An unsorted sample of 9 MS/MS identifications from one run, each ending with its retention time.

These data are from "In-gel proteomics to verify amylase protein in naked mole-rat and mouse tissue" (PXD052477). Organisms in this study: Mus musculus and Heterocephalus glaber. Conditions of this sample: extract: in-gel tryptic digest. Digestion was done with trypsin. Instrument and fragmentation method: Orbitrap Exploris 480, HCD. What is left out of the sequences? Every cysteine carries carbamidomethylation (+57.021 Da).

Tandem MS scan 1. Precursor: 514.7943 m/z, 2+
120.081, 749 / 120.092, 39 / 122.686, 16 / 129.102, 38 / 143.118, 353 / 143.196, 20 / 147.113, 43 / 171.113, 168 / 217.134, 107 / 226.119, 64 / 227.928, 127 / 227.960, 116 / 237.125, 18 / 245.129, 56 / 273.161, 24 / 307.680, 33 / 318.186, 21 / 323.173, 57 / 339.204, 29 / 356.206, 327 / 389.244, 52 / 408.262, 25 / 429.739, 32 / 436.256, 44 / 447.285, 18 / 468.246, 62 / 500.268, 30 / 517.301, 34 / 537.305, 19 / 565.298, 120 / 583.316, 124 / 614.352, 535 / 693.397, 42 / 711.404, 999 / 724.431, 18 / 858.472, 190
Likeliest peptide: GIFPPQLEK (99%)
Fragment matches: 120.081 = immonium F, 129.102 = y1-H2O, 143.118 = a2, 147.113 = y1, 171.113 = b2, 217.134 = int FP-CO, 226.119 = int PQ, 245.129 = int FP, 307.680 = y5++, 318.186 = b3, 323.173 = int PPQ, 339.204 = int PQL, 356.206 = y6++, 389.244 = y3, 429.739 = y7++, 436.256 = int PPQL, 468.246 = int PQLE, 500.268 = y4-NH3, 517.301 = y4, 565.298 = int PPQLE, 614.352 = y5, 693.397 = y6-H2O, 711.404 = y6, 858.472 = y7
Elution time: 41.9 minutes

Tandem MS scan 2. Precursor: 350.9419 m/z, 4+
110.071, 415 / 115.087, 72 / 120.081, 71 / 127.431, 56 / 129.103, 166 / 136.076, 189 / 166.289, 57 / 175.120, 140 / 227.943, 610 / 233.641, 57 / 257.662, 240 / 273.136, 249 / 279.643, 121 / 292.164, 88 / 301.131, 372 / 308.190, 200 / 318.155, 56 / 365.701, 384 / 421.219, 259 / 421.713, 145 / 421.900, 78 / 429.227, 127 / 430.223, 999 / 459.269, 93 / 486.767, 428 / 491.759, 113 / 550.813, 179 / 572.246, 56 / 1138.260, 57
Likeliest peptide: HYKIEDRGNLR (99%)
Fragment matches: 110.071 = immonium H, 136.076 = immonium Y, 175.120 = y1, 273.136 = a2, 292.164 = int YK, 301.131 = b2, 308.190 = y5++, 365.701 = y6++, 421.219 = y7-H2O++, 421.713 = y7-NH3++, 421.900 = y10+++, 429.227 = b3, 430.223 = y7++, 459.269 = y4, 486.767 = y8++, 550.813 = y9++
Elution time: 16.0 minutes

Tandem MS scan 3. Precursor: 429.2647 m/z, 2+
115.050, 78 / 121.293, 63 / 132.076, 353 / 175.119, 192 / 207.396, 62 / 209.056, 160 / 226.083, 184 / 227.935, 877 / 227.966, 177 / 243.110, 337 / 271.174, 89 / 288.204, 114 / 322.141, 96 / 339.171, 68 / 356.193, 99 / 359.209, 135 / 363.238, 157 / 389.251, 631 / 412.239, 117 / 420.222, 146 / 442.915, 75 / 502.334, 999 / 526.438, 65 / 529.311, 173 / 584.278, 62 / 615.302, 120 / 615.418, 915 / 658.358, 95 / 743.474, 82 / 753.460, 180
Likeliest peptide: NQLLTLR (99%)
Fragment matches: 175.119 = y1, 226.083 = b2-NH3, 243.110 = b2, 271.174 = y2-NH3, 288.204 = y2, 356.193 = b3, 363.238 = y6-H2O++, 389.251 = y3, 502.334 = y4, 615.418 = y5, 743.474 = y6
Elution time: 35.8 minutes

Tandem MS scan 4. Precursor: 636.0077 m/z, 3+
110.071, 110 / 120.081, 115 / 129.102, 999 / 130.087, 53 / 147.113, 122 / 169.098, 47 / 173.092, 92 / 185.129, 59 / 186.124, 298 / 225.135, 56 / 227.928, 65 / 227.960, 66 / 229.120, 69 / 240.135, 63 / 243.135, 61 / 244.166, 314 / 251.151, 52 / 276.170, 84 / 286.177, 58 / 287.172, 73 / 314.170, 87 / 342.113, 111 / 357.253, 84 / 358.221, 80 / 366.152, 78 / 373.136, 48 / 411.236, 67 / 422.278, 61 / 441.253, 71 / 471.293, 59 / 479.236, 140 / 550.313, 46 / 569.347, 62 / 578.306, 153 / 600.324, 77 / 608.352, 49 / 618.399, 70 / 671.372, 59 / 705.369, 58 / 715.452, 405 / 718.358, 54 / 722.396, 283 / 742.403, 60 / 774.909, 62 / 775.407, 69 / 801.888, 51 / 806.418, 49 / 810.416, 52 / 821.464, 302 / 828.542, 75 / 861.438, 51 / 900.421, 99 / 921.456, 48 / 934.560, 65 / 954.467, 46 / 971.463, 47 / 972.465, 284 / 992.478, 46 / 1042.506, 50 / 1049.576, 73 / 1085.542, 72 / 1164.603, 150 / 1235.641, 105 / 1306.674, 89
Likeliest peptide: GKTALEAADDIVNNHLPK (99%)
Fragment matches: 110.071 = immonium H, 129.102 = y1-H2O, 130.087 = y1-NH3, 147.113 = y1, 169.098 = b2-NH3, 173.092 = int TA, 185.129 = int AL, 186.124 = b2, 229.120 = int DI, 243.135 = int LE, 244.166 = y2, 251.151 = int HL, 286.177 = int TAL, 287.172 = b3, 314.170 = int ALE, 357.253 = y3, 366.152 = int NNH, 373.136 = int AADD, 411.236 = y7++, 471.293 = b5, 479.236 = int NNHL, 608.352 = y5, 671.372 = b7, 705.369 = y6-NH3, 718.358 = y13++, 722.396 = y6, 742.403 = b8, 774.909 = y14++, 775.407 = y14++ isotope, 821.464 = y7, 972.465 = b10, 1049.576 = y9, 1085.542 = b11, 1164.603 = y10, 1235.641 = y11, 1306.674 = y12
Elution time: 40.9 minutes

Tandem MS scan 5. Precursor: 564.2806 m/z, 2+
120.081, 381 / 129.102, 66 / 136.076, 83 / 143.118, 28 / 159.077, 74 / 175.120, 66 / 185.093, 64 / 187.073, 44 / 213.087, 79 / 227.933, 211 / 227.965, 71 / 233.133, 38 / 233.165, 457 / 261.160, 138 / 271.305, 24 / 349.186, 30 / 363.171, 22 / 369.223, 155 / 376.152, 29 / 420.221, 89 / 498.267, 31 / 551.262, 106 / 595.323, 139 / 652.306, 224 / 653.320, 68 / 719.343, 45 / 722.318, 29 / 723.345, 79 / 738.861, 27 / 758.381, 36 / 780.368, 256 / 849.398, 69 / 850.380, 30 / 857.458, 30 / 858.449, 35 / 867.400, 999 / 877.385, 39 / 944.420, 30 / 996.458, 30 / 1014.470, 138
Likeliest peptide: LFSGATMASSR (99%)
Fragment matches: 120.081 = immonium F, 159.077 = int AS, 175.120 = y1, 233.165 = a2, 261.160 = b2, 349.186 = y3, 420.221 = y4, 551.262 = y5, 652.306 = y6, 723.345 = y7, 780.368 = y8, 849.398 = y9-H2O, 850.380 = y9-NH3, 867.400 = y9, 996.458 = y10-H2O, 1014.470 = y10
Likely interfering peptide: PDPYDKDVYPEPPR, charge 3, m/z 563.27; its peaks: 213.087 = b2, 369.223 = y3, 498.267 = y4, 595.323 = y5, 758.381 = y6, 857.458 = y7
Elution time: 29.7 minutes

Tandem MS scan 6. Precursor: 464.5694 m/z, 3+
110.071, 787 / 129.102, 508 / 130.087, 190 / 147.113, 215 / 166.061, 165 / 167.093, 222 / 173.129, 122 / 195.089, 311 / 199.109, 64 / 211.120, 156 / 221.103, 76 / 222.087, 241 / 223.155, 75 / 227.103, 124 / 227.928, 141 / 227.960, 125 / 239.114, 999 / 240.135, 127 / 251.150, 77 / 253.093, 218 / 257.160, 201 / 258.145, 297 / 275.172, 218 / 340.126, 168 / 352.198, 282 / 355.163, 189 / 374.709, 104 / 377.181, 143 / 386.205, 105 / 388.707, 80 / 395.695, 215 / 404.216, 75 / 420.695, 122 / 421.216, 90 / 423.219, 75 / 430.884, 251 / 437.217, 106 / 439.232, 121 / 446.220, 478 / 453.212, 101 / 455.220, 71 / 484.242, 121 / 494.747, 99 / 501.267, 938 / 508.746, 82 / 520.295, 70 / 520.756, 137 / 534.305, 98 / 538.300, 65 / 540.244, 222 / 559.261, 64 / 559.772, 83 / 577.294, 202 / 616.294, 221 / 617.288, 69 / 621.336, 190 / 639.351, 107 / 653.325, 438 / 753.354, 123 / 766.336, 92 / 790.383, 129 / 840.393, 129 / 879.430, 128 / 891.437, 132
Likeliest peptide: THLSLSHDPEQK (99%)
Fragment matches: 110.071 = immonium H, 129.102 = y1-H2O, 130.087 = y1-NH3, 147.113 = y1, 199.109 = int PE-CO, 211.120 = a2, 221.103 = b2-H2O, 223.155 = int HL-CO, 227.103 = int PE, 239.114 = b2, 251.150 = int HL, 253.093 = int HD, 257.160 = y2-H2O, 258.145 = y2-NH3, 275.172 = y2, 340.126 = int SHD, 352.198 = b3, 355.163 = int PEQ, 377.181 = y6++, 386.205 = y3-H2O, 388.707 = b7++, 404.216 = y3, 420.695 = y7++, 421.216 = b4-H2O, 430.884 = y11+++, 437.217 = b8-H2O++, 439.232 = b4, 446.220 = b8++, 453.212 = int LSHD, 484.242 = y4-NH3, 494.747 = b9++, 501.267 = y4, 520.756 = y9++, 534.305 = b5-H2O, 559.261 = b10++, 577.294 = y10++, 616.294 = y5, 621.336 = b6-H2O, 639.351 = b6, 753.354 = y6, 840.393 = y7, 891.437 = b8
Elution time: 17.6 minutes

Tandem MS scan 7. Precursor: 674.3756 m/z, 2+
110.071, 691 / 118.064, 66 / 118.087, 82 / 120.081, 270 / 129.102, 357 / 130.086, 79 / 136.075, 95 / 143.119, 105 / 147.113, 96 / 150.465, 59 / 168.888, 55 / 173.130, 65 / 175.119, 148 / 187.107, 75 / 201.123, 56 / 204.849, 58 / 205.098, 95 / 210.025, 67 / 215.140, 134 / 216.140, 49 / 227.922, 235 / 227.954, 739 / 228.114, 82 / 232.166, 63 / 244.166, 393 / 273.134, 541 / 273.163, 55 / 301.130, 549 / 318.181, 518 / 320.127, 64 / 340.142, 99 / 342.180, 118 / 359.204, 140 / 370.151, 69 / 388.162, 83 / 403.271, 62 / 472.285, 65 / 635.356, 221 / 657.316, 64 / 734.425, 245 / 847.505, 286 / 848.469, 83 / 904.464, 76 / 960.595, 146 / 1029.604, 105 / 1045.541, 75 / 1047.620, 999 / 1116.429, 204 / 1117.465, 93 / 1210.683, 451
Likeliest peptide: HYSLLVYIPSR (99%)
Fragment matches: 110.071 = immonium H, 136.075 = immonium Y, 173.130 = int SL-CO, 175.119 = y1, 201.123 = int SL, 273.134 = a2, 301.130 = b2, 318.181 = y5++, 342.180 = y3-NH3, 359.204 = y3, 370.151 = b3-H2O, 388.162 = b3, 472.285 = y4, 635.356 = y5, 734.425 = y6, 847.505 = y7, 960.595 = y8, 1029.604 = y9-H2O, 1047.620 = y9, 1210.683 = y10
Elution time: 43.9 minutes

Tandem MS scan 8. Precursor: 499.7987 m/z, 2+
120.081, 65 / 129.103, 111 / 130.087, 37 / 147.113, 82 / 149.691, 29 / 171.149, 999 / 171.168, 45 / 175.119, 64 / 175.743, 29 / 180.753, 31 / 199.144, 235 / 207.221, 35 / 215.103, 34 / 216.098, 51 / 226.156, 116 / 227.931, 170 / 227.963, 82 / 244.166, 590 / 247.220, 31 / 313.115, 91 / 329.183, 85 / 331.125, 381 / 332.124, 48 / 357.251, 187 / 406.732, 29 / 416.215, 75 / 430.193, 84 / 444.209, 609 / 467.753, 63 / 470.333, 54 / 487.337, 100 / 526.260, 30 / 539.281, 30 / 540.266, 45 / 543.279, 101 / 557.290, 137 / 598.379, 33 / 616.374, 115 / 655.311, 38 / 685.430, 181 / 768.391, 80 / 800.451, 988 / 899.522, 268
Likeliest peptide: VVDSQILPK (99%)
Fragment matches: 129.103 = y1-H2O, 130.087 = y1-NH3, 147.113 = y1, 171.149 = a2, 199.144 = b2, 215.103 = int VD, 216.098 = int SQ, 226.156 = y2-H2O, 244.166 = y2, 313.115 = int DSQ-H2O, 329.183 = int SQI, 331.125 = int DSQ, 357.251 = y3, 430.193 = int VDSQ, 444.209 = int DSQI, 470.333 = y4, 685.430 = y6, 800.451 = y7, 899.522 = y8
Elution time: 31.8 minutes

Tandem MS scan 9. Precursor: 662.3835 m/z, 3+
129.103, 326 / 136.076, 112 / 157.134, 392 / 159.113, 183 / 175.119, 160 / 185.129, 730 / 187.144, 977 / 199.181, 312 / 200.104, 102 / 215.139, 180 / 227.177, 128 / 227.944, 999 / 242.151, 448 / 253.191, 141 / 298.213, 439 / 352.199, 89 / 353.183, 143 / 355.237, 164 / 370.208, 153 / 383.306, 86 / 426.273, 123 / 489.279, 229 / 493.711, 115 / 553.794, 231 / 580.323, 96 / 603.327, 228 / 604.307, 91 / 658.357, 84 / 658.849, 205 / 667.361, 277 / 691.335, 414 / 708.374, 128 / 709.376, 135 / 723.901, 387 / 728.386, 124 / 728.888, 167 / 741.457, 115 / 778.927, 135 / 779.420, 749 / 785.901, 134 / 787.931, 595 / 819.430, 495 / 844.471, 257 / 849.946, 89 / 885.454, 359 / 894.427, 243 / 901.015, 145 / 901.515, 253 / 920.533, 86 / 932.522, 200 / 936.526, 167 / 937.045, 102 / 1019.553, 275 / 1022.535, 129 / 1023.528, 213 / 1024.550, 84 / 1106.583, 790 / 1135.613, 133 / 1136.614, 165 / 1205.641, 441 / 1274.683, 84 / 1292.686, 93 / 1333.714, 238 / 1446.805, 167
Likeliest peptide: LALIQLQVSSIKSDNVTR (99%)
Fragment matches: 157.134 = a2, 175.119 = y1, 185.129 = b2, 199.181 = int LI-CO, 227.177 = int LI, 242.151 = int IQ, 298.213 = b3, 355.237 = int LIQ, 370.208 = int QLQ, 426.273 = int ALIQ, 489.279 = y4, 553.794 = y10++, 603.327 = y11++, 604.307 = y5, 658.357 = y12-H2O++, 658.849 = y12-NH3++, 667.361 = y12++, 691.335 = y6, 723.901 = y13++, 778.927 = y14-H2O++, 779.420 = y14-NH3++, 787.931 = y14++, 819.430 = y7, 844.471 = y15++, 901.015 = y16++, 901.515 = y16++ isotope, 932.522 = y8, 936.526 = y17++, 1019.553 = y9, 1106.583 = y10, 1205.641 = y11, 1333.714 = y12, 1446.805 = y13
Elution time: 44.3 minutes